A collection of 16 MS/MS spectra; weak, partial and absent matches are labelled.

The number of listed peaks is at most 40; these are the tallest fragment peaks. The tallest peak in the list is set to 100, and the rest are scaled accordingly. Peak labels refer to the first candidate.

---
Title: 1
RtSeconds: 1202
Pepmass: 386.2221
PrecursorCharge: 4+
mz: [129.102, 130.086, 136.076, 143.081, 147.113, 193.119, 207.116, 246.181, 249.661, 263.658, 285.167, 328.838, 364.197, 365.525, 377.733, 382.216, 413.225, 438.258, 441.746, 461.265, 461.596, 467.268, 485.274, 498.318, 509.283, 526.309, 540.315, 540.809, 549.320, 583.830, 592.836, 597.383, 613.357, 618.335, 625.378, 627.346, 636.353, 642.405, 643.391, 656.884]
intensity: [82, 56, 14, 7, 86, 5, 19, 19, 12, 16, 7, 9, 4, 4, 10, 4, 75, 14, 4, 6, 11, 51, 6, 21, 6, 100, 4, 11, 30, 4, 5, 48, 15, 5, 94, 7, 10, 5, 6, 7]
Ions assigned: 147.113 is y1+, 129.102 is y1-H2O+, 130.086 is y1-NH3+, 467.268 is y12+++, 549.320 is y9++, 136.076 is imm. Y, 438.258 is y11+++, 540.809 is y9-NH3++, 143.081 is b1+, 656.884 is y11++
Proposed peptides:
1. [Carbamyl]-VSSKPRHGRLYAK: 0.35

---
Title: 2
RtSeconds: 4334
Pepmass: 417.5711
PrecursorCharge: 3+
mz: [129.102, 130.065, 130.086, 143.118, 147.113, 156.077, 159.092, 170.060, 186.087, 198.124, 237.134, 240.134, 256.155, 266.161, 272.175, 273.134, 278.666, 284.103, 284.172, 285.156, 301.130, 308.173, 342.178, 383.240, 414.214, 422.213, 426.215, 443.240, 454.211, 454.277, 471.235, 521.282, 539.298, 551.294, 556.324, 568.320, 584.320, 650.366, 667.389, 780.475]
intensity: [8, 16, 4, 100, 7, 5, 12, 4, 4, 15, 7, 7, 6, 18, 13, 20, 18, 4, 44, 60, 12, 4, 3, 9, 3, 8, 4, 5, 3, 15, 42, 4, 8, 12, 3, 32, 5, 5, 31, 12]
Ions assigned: 143.118 is a1+, 285.156 is b2+, 284.172 is y2+, 471.235 is b3+, 568.320 is y5+, 667.389 is y6+, 273.134 is internal-NW-CO, 266.161 is y2-H2O+, 454.277 is y4+, 551.294 is y5-NH3+, 301.130 is internal-NW, 780.475 is y7+, 159.092 is imm. W, 383.240 is y3+, 129.102 is y1-H2O+, 422.213 is internal-NAVH, 147.113 is y1+, 237.134 is internal-VH, 650.366 is y6-NH3+, 584.320 is b4+, 443.240 is a3+, 130.086 is y1-NH3+, 186.087 is internal-NA, 308.173 is internal-AVH, 414.214 is internal-NWI, 454.211 is b3-NH3+, 556.324 is a4+
Proposed peptides:
1. [Carbamidomethyl]-INWIVNAVHK: 0.75

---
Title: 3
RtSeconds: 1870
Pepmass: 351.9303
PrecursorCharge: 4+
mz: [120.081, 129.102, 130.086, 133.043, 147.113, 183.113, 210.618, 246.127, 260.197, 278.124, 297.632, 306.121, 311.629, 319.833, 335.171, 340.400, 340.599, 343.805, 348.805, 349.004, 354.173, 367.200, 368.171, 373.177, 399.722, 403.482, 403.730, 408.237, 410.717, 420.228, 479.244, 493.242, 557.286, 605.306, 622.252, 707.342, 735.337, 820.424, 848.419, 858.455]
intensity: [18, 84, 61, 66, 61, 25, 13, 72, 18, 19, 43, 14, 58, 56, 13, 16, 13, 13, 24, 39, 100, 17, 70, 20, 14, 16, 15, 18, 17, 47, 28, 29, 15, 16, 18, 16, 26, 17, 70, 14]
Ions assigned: 129.102 is y1-H2O+, 368.171 is b6++, 848.419 is b7+, 133.043 is imm. C(cam), 130.086 is y1-NH3+, 147.113 is y1+, 311.629 is b5++, 420.228 is y3+, 493.242 is b8++, 735.337 is b6+, 278.124 is a3+, 622.252 is b5+, 260.197 is y2+, 367.200 is y8+++, 820.424 is a7+, 707.342 is a6+, 557.286 is y4+, 306.121 is b3+, 210.618 is y3++
Proposed peptides:
1. [Glu->pyro-Glu]-EGHRC[Carbamidomethyl]LLHC[Carbamidomethyl]LK: 0.75

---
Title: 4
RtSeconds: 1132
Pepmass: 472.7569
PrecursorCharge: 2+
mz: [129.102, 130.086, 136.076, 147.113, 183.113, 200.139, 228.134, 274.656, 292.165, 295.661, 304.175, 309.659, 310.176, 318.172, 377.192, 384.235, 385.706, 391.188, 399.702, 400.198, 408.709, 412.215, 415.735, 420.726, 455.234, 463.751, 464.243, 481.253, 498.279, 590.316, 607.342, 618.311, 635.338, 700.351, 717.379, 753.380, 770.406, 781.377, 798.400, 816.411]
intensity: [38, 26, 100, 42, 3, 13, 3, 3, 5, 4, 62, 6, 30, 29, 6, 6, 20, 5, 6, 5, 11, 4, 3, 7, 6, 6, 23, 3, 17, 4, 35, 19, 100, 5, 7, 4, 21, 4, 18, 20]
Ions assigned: 136.076 is imm. Y, 635.338 is b5+, 147.113 is y1+, 129.102 is y1-H2O+, 607.342 is a5+, 310.176 is y2+, 318.172 is b5++, 130.086 is y1-NH3+, 464.243 is prec-NH3++, 770.406 is a6+, 618.311 is b5-NH3+, 798.400 is b6+, 498.279 is b4+, 200.139 is a2+, 717.379 is y5+, 399.702 is b6++, 384.235 is b3+, 309.659 is b5-NH3++, 463.751 is prec-H2O++, 292.165 is y2-H2O+, 700.351 is y5-NH3+, 391.188 is b6-NH3++, 781.377 is b6-NH3+, 228.134 is b2+, 481.253 is b4-NH3+, 415.735 is y6++
Proposed peptides:
1. NLRNHYK: 0.99

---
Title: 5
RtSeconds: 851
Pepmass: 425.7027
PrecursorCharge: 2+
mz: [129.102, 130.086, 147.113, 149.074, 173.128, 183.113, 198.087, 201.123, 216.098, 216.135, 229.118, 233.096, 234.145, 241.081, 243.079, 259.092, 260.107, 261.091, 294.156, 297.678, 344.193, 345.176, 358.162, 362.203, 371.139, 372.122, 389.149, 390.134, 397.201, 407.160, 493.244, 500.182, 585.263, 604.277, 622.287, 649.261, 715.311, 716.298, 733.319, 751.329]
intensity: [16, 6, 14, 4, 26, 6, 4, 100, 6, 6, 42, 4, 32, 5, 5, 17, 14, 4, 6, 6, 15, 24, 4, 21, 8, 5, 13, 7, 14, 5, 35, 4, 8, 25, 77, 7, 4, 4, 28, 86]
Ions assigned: 201.123 is a2+, 751.329 is y6+, 622.287 is y5+, 229.118 is b2+, 493.244 is y4+, 234.145 is y2+, 733.319 is y6-H2O+, 604.277 is y5-H2O+, 345.176 is y3-NH3+, 362.203 is y3+, 259.092 is internal-EE, 129.102 is y1-H2O+, 344.193 is y3-H2O+, 260.107 is internal-MQ, 147.113 is y1+, 389.149 is internal-EMQ, 371.139 is internal-EMQ-H2O, 390.134 is internal-EEM, 216.135 is y2-H2O+, 130.086 is y1-NH3+, 216.098 is internal-QS, 372.122 is internal-EEM-H2O, 241.081 is internal-EE-H2O, 243.079 is internal-EM-H2O, 198.087 is internal-QS-H2O, 233.096 is internal-EM-CO, 358.162 is b3+, 261.091 is internal-EM
Proposed peptides:
1. VEEMQSK: 0.99

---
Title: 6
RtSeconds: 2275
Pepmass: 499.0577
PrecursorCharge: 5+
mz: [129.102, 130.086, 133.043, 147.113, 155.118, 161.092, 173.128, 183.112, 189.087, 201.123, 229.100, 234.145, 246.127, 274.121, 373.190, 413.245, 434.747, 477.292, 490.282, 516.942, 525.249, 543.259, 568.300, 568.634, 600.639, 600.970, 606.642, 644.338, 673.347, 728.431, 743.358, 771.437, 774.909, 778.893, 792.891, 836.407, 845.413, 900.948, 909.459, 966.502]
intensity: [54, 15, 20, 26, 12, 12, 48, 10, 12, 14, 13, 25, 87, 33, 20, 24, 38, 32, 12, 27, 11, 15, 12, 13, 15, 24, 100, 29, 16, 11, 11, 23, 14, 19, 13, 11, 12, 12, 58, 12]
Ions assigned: 606.642 is y17+++, 246.127 is a2+, 909.459 is y17++, 129.102 is y1-H2O+, 173.128 is internal-VT-CO, 274.121 is b2+, 644.338 is y18+++, 516.942 is y14+++, 147.113 is y1+, 234.145 is y2+, 373.190 is b3+, 133.043 is a1+, 673.347 is y19+++, 130.086 is y1-NH3+, 543.259 is b5-H2O+, 774.909 is y14++, 201.123 is internal-VT, 568.634 is y16+++ M+1, 161.092 is internal-TS-CO, 189.087 is internal-TS, 900.948 is y17-NH3++, 568.300 is y16+++, 183.112 is internal-VT-H2O
Proposed peptides:
1. C[Carbamidomethyl]LVTSLDT[Dehydrated]ATAGHGRRTQHNVSK: 0.15
2. C[Carbamidomethyl]LVTSLD[Dehydrated]TATAGHGRRTQHNVSK: 0.10
3. C[Carbamidomethyl]LVT[Dehydrated]SLDTATAGHGRRTQHNVSK: 0.05
The doubt is over which residue is modified.

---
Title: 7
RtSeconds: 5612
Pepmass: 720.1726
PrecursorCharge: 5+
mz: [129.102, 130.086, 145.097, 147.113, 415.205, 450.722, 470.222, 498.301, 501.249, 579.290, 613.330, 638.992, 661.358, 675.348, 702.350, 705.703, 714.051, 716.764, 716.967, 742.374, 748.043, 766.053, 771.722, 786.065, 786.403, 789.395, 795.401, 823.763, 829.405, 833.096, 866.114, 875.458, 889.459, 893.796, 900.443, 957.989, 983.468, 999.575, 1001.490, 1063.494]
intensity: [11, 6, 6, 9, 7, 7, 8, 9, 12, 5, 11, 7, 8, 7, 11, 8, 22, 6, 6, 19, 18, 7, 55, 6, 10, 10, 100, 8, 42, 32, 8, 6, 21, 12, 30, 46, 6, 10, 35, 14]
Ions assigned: 795.401 is b21+++, 771.722 is b20+++, 957.989 is b16++, 829.405 is y7+, 1001.490 is y9+, 833.096 is b22+++, 900.443 is y8+, 889.459 is b15++, 742.374 is y6+, 748.043 is b19+++, 1063.494 is b8+, 501.249 is y9++, 129.102 is y1-H2O+, 613.330 is y5+, 498.301 is y4+, 147.113 is y1+, 866.114 is b23+++, 470.222 is internal-PTEAA, 415.205 is y7++, 638.992 is b16+++, 450.722 is y8++, 130.086 is y1-NH3+, 716.967 is prec-NH3^5 M+1, 716.764 is prec-NH3^5
Proposed peptides:
1. [Carbamyl]-YTLRSHFDGVRALAFHPTEAALVTASEDHTLK: 0.30

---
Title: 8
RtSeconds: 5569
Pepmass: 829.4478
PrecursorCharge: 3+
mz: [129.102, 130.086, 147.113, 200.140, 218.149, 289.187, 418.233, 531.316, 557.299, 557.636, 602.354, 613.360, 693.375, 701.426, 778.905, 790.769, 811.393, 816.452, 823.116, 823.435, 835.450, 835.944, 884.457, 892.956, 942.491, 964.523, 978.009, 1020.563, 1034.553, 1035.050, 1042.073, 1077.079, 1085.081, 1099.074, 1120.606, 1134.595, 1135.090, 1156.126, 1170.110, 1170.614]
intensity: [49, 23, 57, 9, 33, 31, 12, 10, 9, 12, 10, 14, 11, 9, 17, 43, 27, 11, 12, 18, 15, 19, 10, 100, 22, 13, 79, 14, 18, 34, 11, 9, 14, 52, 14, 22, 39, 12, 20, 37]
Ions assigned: 892.956 is b16++, 978.009 is b18++, 147.113 is y1+, 1099.074 is b20++, 129.102 is y1-H2O+, 790.769 is y22+++, 1135.090 is b21++ M+1, 1170.614 is b22++ M+1, 1035.050 is b19++ M+1, 218.149 is y2+, 289.187 is y3+, 130.086 is y1-NH3+, 942.491 is b17++, 1134.595 is b21++, 1170.110 is b22++, 835.944 is b15++ M+1, 1034.553 is b19++, 823.435 is prec-NH3+++, 778.905 is b14++, 835.450 is b15++, 613.360 is b11++, 823.116 is prec-H2O+++, 418.233 is y4+, 816.452 is y8+, 693.375 is b12++, 884.457 is b16-NH3++, 531.316 is y5+, 602.354 is y6+, 200.140 is y2-H2O+, 701.426 is y7+
Proposed peptides:
1. DARTRLSLALQC[Carbamidomethyl]GNIDVALEAAK isolated at M+1: 0.99

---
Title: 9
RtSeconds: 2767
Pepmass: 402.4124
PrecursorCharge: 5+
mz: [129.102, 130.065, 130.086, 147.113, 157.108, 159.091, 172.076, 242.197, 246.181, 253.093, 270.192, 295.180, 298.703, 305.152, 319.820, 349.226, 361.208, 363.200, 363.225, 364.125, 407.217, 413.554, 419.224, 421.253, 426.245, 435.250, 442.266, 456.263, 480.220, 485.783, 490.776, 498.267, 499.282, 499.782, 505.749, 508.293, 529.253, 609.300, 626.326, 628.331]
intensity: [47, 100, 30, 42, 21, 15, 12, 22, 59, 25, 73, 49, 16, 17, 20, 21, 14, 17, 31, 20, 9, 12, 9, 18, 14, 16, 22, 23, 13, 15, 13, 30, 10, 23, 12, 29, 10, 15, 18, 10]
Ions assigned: 270.192 is b2+, 246.181 is y2+, 129.102 is y1-H2O+, 147.113 is y1+, 363.225 is b6++, 498.267 is y4+, 130.086 is y1-NH3+, 253.093 is internal-HD, 456.263 is b7++, 499.782 is b8++, 242.197 is a2+, 626.326 is y5+, 305.152 is y5-NH3++, 363.200 is y6++, 298.703 is b5++, 609.300 is y5-NH3+, 159.091 is imm. W, 361.208 is y3+, 480.220 is internal-VQHD, 490.776 is b8-H2O++, 505.749 is y9++, 529.253 is internal-GREW
Proposed peptides:
1. RLIGREWSDST[Dehydrated]VQHDVK: 0.35
2. RLIGREWSD[Dehydrated]STVQHDVK: 0.25
3. RLIGREWSDS[Dehydrated]TVQHDVK: 0.25
The doubt is over which residue is modified.

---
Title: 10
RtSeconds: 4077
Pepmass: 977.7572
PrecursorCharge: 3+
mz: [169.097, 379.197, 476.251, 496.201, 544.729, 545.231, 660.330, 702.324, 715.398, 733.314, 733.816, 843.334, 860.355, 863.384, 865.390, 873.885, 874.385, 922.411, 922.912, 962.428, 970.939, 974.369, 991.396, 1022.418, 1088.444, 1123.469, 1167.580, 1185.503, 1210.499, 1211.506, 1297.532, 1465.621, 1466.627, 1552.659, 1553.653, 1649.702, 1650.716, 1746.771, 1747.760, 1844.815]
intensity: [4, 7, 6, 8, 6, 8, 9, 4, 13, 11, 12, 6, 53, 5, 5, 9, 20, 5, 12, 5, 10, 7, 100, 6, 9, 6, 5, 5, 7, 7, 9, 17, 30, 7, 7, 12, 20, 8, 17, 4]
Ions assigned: 991.396 is b8+, 860.355 is b7+, 1466.627 is b13+, 1650.716 is y16+ M+1, 1465.621 is y14+, 733.816 is b13++, 1649.702 is y16+, 733.314 is y14++, 970.939 is y19++, 1088.444 is b9+, 1297.532 is y12+, 873.885 is y17++, 660.330 is y6+, 496.201 is b8++, 1746.771 is y17+, 1553.653 is y15+ M+1, 974.369 is b8-NH3+, 379.197 is internal-PPPS, 1211.506 is y11+ M+1, 1552.659 is y15+, 1210.499 is y11+, 1123.469 is y10+, 476.251 is internal-PPPPS, 1022.418 is y9+, 843.334 is b7-NH3+, 544.729 is b9++, 1185.503 is b10+, 922.411 is y18++, 962.428 is y19-NH3++, 169.097 is internal-PA
Proposed peptides:
1. [Carbamyl]-DMADRLDMPPPPSPASSTC[Carbamidomethyl]SDTSTSHK: 0.35

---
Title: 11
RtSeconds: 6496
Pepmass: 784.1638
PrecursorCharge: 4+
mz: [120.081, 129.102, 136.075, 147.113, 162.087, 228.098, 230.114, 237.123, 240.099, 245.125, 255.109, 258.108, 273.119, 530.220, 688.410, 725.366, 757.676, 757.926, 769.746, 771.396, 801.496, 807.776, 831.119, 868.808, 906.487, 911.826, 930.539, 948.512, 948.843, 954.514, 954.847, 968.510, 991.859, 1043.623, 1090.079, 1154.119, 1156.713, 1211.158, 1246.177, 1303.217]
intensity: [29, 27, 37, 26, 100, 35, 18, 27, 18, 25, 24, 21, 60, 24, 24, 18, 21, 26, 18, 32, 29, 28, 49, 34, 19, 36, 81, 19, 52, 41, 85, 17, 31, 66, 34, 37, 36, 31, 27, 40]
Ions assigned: 954.847 is y24+++ M+1, 930.539 is y8+, 1043.623 is y9+, 273.119 is b2+, 831.119 is y21+++, 954.514 is y24+++, 1154.119 is y19++, 136.075 is imm. Y, 1156.713 is y10+, 911.826 is y23+++, 868.808 is y22+++, 1090.079 is y18++, 801.496 is y7+, 120.081 is imm. F, 1246.177 is y21++, 129.102 is y1-H2O+, 147.113 is y1+, 245.125 is a2+, 255.109 is b2-H2O+, 530.220 is b4+, 688.410 is y6+, 258.108 is internal-QE, 240.099 is internal-QE-H2O, 769.746 is y19+++, 230.114 is internal-QE-CO
Proposed peptides:
1. [Carbamidomethyl]-SQQELALQGFRENYQQLIELSRGLQK: 0.30

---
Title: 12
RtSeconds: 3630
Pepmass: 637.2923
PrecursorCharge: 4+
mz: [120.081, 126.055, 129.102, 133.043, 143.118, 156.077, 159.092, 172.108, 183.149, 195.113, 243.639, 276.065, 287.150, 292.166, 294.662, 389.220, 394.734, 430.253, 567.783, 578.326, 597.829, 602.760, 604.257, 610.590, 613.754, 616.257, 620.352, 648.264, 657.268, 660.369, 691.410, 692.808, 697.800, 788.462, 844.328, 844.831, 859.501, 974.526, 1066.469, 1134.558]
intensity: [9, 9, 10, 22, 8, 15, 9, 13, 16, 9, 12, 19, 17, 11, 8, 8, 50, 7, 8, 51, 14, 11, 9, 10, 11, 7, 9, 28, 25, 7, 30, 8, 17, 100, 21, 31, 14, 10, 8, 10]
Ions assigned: 788.462 is y7+, 578.326 is y5+, 394.734 is y7++, 844.831 is b13++ M+1, 691.410 is y6+, 648.264 is b10-H2O++, 657.268 is b10++, 133.043 is imm. C(cam), 844.328 is b13++, 276.065 is internal-C[Carbamidomethyl]D, 287.150 is a2+, 697.800 is b11-H2O++, 859.501 is y8+, 613.754 is b9++, 129.102 is y1-H2O+, 1134.558 is y10+, 974.526 is y9+, 120.081 is imm. F, 159.092 is imm. W, 567.783 is y10++, 1066.469 is b8+, 430.253 is y8++
Proposed peptides:
1. [Carbamidomethyl]-AWC[Carbamidomethyl]VHHFAC[Carbamidomethyl]SVC[Carbamidomethyl]DAPLSTRSK: 0.30

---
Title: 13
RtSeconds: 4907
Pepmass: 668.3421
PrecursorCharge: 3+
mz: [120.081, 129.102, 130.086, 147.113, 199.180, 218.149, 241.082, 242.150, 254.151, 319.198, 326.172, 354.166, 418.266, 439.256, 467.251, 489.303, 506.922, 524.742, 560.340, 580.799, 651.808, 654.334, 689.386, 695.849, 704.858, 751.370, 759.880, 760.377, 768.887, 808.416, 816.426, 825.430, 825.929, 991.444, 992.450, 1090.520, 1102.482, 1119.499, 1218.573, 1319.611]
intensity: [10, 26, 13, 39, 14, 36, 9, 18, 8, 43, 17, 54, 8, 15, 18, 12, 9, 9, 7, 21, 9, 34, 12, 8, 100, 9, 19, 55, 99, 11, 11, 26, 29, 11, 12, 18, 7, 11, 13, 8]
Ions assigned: 704.858 is y13++, 768.887 is y14++, 760.377 is y14-NH3++, 354.166 is b3+, 319.198 is y3+, 147.113 is y1+, 218.149 is y2+, 654.334 is y12++, 825.929 is y15++ M+1, 129.102 is y1-H2O+, 825.430 is y15++, 580.799 is y11++, 759.880 is y14-H2O++, 467.251 is b4+, 242.150 is internal-LQ, 326.172 is a3+, 439.256 is a4+, 130.086 is y1-NH3+, 489.303 is y5+, 689.386 is y7+, 816.426 is y15-H2O++, 120.081 is imm. F, 241.082 is b2+, 695.849 is y13-H2O++, 418.266 is y4+, 560.340 is y6+
Proposed peptides:
1. [Glu->pyro-Glu]-EELLQTFAREDEAAVTAK: 0.75

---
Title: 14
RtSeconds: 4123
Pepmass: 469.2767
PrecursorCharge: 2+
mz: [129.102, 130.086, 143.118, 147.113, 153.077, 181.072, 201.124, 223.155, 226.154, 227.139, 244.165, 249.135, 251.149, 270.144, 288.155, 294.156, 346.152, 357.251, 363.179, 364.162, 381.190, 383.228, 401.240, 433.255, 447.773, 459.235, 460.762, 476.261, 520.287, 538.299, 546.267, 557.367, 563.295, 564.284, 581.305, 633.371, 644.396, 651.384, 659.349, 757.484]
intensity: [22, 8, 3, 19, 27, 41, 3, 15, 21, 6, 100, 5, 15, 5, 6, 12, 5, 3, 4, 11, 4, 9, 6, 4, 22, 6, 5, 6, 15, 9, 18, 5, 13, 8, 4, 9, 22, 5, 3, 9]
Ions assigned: 244.165 is y2+, 181.072 is b1+, 153.077 is a1+, 644.396 is y6+, 129.102 is y1-H2O+, 226.154 is y2-H2O+, 147.113 is y1+, 563.295 is b5-H2O+, 294.156 is b2+, 757.484 is y7+, 130.086 is y1-NH3+, 476.261 is b4-H2O+, 401.240 is internal-ISLS, 288.155 is internal-SLS, 227.139 is y2-NH3+, 460.762 is prec-NH3++, 270.144 is internal-SLS-H2O, 557.367 is y5+, 363.179 is b3-H2O+, 381.190 is b3+, 581.305 is b5+, 357.251 is y3+, 201.124 is internal-IS
Proposed peptides:
1. [Carbamyl]-HISLSIPK: 0.90

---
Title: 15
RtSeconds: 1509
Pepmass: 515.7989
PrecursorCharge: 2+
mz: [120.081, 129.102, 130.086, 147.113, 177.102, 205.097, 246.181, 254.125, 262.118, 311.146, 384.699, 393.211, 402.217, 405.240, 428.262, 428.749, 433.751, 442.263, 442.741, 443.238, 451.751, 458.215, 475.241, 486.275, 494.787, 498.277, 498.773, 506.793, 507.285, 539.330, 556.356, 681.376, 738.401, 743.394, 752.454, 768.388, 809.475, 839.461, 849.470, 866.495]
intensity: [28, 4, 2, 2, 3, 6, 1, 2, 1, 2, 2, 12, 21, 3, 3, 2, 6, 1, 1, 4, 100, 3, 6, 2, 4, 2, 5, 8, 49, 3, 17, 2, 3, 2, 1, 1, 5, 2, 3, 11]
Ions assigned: 507.285 is prec-NH3++, 120.081 is imm. F, 556.356 is y5+, 393.211 is b8++, 866.495 is y9-NH3+, 506.793 is prec-H2O++, 433.751 is y9-NH3++, 475.241 is b5+, 205.097 is b2+, 809.475 is y8-NH3+, 129.102 is y1-H2O+, 405.240 is y8-NH3++, 539.330 is y5-NH3+, 177.102 is a2+, 458.215 is b5-NH3+, 130.086 is y1-NH3+, 147.113 is y1+, 384.699 is b8-NH3++, 442.263 is y9++, 262.118 is b3+, 442.741 is b9++, 752.454 is y7-NH3+, 246.181 is y2+, 768.388 is b8-NH3+
Proposed peptides:
1. FGGGRPGRVK: 0.99

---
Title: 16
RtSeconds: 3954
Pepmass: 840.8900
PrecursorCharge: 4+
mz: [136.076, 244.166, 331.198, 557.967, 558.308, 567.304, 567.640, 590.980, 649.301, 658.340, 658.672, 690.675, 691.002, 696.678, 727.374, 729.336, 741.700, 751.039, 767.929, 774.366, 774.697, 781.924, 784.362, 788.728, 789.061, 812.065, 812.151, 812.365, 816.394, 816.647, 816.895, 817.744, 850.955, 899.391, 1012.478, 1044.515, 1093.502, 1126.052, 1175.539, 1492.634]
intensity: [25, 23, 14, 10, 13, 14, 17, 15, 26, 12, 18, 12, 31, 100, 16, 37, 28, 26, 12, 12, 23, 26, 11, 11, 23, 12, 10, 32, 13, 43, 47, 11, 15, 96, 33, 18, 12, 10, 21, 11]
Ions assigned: 899.391 is y8+, 816.895 is prec-H3PO4++++ M+2, 816.647 is prec-H3PO4++++ M+1, 729.336 is b19+++, 1012.478 is y9+, 812.365 is y7+, 691.002 is b18+++, 649.301 is y6+, 781.924 is b14-H3PO4++, 136.076 is imm. Y, 244.166 is y2+, 1175.539 is y10+, 1044.515 is b19-H3PO4++, 727.374 is b7-H3PO4+, 331.198 is y3+, 816.394 is prec-H3PO4++++, 1093.502 is b19++, 774.366 is b13++, 1492.634 is y13+, 1126.052 is b20-H3PO4++
Proposed peptides:
1. ITRSAS[Phospho]EPNLNRQLHASDDYLSYSC[Carbamidomethyl]ASPK: 0.40
2. ITRS[Phospho]ASEPNLNRQLHASDDYLSYSC[Carbamidomethyl]ASPK: 0.35
3. IT[Phospho]RSASEPNLNRQLHASDDYLSYSC[Carbamidomethyl]ASPK: 0.10
The doubt is over which residue is modified.

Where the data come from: Sample from Trichoplusia ni. Experimental condition: strain: High Five cells; material: purified recombinant human UBR4/KCMF1/CALM1 complex with copurified insect proteins; extract: HisTrap affinity and size-exclusion purification. The digestion used trypsin. Which instrument and fragmentation? Orbitrap Exploris 480 and HCD.